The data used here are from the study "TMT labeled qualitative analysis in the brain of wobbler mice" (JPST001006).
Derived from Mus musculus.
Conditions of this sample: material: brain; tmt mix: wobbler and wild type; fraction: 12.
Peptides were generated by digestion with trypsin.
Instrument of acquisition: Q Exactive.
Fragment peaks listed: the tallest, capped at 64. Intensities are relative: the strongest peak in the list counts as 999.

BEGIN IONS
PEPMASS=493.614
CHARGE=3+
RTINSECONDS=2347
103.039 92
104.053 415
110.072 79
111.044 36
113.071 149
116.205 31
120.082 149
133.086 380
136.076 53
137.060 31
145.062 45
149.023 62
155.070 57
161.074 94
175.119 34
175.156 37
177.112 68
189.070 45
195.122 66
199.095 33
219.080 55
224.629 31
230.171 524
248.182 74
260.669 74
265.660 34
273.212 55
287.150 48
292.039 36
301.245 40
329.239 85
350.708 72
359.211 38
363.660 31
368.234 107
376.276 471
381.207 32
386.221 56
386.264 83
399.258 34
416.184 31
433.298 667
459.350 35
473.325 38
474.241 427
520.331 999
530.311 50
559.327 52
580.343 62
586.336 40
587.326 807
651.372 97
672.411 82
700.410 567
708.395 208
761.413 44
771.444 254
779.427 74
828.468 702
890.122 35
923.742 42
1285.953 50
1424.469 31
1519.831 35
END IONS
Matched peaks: {"104.05": "immonium M", "145.06": "internal SG", "161.07": "internal GM-CO", "189.07": "internal GM", "219.08": "internal MS", "230.17": "whole tag", "260.67": "y3++", "359.21": "b1+", "376.28": "y1+", "433.30": "y2+", "474.24": "b2+", "520.33": "y3+", "559.33": "a3+", "587.33": "b3+", "651.37": "y4+", "672.41": "a4+", "700.41": "b4+", "708.40": "y5+", "761.41": "y6-H2O+", "771.44": "b5+", "779.43": "y6+", "828.47": "b6+"}
First choice: (+229.16)-EDILAGMSGK(+229.16), 0.99
PTMs: a TMT 6/10/11-plex tag on the N-terminus and a TMT 6/10/11-plex tag on K10 | Elemental formula: C58[13C]8H113N13[15N]2O20S | Bond coverage: 9 of 9 | Protein: DNA topoisomerase 2-beta (Top2b, Q64511) | Protein's organism: Mus musculus | Precursor neutral mass: 1477.820 Da | Stretches of unproven order: none